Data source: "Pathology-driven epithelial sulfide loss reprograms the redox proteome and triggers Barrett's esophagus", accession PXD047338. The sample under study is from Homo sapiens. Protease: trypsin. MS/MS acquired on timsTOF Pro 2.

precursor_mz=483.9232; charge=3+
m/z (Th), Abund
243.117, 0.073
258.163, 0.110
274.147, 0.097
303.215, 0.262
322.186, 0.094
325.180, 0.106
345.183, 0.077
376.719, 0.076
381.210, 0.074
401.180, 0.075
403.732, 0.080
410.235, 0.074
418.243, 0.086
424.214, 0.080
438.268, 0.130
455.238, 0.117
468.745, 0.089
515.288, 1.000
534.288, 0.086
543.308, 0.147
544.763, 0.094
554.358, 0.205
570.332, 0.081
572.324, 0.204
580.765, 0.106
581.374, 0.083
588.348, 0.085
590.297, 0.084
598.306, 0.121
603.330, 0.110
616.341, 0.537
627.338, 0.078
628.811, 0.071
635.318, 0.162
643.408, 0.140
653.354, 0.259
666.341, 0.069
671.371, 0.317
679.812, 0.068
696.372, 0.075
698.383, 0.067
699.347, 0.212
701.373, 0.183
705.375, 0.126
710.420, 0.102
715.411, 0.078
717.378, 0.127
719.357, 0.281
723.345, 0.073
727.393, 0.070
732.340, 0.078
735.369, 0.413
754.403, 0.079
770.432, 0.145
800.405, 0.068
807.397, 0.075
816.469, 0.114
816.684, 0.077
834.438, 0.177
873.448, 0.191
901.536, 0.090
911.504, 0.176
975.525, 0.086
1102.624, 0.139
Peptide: M(+15.99)SLKGTTVTPDKR, 99%
Elemental formula: C60H108N18O21S
Monoisotopic mass: 1448.7657 Da
Mass error: -12.4 ppm
Protein: Proteasomal ubiquitin receptor ADRM1 (ADRM1, Q16186)
Protein positions: 31-43
Order taken from the database: M1-L3, K4-T6, K12-R13
Annotation:
303.215: y2+ +KR
418.243: y3+ +D
515.288: y4+ +P
616.341: y5+ +T
715.411: y6+ +V
816.469: y7+ +T
1102.624: y10+ +KGT
735.369: b7+
834.438: b8+ +V
698.383: y6-NH3+
543.308: y10-NH3++
671.371: b7-CH4SO+